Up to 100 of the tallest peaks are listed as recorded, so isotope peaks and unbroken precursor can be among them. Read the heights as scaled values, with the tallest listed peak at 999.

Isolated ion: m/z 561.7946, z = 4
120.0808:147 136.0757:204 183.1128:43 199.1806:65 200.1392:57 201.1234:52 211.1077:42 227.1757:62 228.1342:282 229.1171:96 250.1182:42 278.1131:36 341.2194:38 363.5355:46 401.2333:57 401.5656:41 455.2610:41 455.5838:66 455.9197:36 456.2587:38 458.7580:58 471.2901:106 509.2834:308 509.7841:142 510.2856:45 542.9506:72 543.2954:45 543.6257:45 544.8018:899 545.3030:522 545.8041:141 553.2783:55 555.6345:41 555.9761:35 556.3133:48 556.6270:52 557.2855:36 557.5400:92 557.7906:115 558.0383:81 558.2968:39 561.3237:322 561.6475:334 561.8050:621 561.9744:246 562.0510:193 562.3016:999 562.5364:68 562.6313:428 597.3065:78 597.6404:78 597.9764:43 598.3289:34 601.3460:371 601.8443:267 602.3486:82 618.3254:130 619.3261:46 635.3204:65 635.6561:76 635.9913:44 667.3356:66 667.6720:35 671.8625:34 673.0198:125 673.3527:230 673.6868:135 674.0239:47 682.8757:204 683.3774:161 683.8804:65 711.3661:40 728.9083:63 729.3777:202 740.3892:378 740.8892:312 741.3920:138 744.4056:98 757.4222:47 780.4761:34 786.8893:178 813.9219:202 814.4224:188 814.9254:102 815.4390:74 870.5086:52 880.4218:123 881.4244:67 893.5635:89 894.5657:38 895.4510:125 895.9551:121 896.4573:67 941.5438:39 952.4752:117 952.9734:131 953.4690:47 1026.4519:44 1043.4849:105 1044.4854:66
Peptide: LNINYFDYLATSYRHVVR
Conf.: high, 99%
PTMs: none | Elemental formula: C104H154N28O28 | Error: +0.2 ppm | Explained intensity: 61% | Measured neutral mass: 2243.149 Da
Identified fragments:
y7^2+ 458.76
y8^2+ 509.28
y9^2+ 544.80
y9^3+ 363.54
y10^2+ 601.35
y10^3+ 401.23
y11^2+ 682.88
y11^3+ 455.58
y12^2+ 740.39
y13^2+ 813.92
y13^3+ 542.95
y14^2+ 895.45
y14^3+ 597.31
y15^2+ 952.48
y15^3+ 635.32
y16^3+ 673.02
b2 228.13
b3 341.22
b4 455.26
b5 618.33
b7 880.42
b8 1043.48
b2-17 211.11
b8-17 1026.45
a2 200.14
prec-17^4+ 557.54
internal NY-28 250.12
internal NY 278.11
imm F 120.08
imm Y 136.08
y10^3+ isotope 401.57
y11^3+ isotope 455.92
y11^3+ 2nd isotope 456.26
y8^2+ isotope 509.78
y8^2+ 2nd isotope 510.29
y9^2+ isotope 545.30
y9^2+ 2nd isotope 545.80
prec-17^4+ isotope 557.79
prec-17^4+ 2nd isotope 558.04
y14^3+ isotope 597.64
y14^3+ 2nd isotope 597.98
y10^2+ isotope 601.84
y10^2+ 2nd isotope 602.35
b5 isotope 619.33
y15^3+ isotope 635.66
y15^3+ 2nd isotope 635.99
y16^3+ isotope 673.35
y16^3+ 2nd isotope 673.69
y16^3+ 3rd isotope 674.02
y11^2+ isotope 683.38
y11^2+ 2nd isotope 683.88
y12^2+ isotope 740.89
y12^2+ 2nd isotope 741.39
y13^2+ isotope 814.42
y13^2+ 2nd isotope 814.93
b7 isotope 881.42
y14^2+ isotope 895.96
y14^2+ 2nd isotope 896.46
y15^2+ isotope 952.97
y15^2+ 2nd isotope 953.47
b8 isotope 1044.49

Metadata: Sample conditions: run type: standard. Fragmentation = HCD. Source: synthetic peptides.